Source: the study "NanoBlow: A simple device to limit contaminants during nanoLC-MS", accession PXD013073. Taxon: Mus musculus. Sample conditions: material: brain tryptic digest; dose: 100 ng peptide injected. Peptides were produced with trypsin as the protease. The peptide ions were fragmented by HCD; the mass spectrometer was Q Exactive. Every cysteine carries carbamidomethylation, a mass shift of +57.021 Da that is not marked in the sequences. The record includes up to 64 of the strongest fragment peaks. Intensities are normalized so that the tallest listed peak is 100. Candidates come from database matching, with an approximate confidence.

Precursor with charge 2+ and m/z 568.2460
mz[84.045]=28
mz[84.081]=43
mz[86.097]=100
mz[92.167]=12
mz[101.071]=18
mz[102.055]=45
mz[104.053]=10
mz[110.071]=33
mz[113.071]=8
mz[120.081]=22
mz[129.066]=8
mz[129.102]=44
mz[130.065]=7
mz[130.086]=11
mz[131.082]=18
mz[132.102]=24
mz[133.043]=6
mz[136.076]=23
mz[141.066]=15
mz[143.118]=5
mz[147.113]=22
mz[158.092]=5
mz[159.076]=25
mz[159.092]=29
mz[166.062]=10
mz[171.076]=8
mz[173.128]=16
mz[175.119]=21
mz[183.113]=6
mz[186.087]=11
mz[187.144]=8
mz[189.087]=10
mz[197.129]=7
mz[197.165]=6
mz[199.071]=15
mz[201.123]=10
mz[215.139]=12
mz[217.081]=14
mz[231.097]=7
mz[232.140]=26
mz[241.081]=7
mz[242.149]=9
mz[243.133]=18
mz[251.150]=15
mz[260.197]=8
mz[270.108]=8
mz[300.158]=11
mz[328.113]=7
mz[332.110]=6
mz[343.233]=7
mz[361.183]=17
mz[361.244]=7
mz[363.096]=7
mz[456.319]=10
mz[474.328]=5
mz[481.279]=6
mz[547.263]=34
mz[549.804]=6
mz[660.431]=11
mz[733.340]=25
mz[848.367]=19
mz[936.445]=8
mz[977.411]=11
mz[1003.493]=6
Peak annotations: imm. E-H2O 84.05, imm. E 102.06, a2 131.08, b2-H2O 141.07, y1-NH3 158.09, b2 159.08, imm. W 159.09, y1 175.12, y2 232.14, b3-H2O 270.11, internal-SED 332.11, y3 361.18, y4 547.26, y5 733.34, y6 848.37, y7 977.41
Ranked matches: {"ASEDWWEGR": "99%"}
Modified residues: none; Molecular formula: C50H66N14O17; Theoretical neutral mass: 1134.4730 Da; Precursor mass error: +3.9 ppm; Explained intensity: 33%; Cleavages seen: 7 of 8; Precursor neutral mass: 1134.477 Da; Stretches of unproven order: A1-S2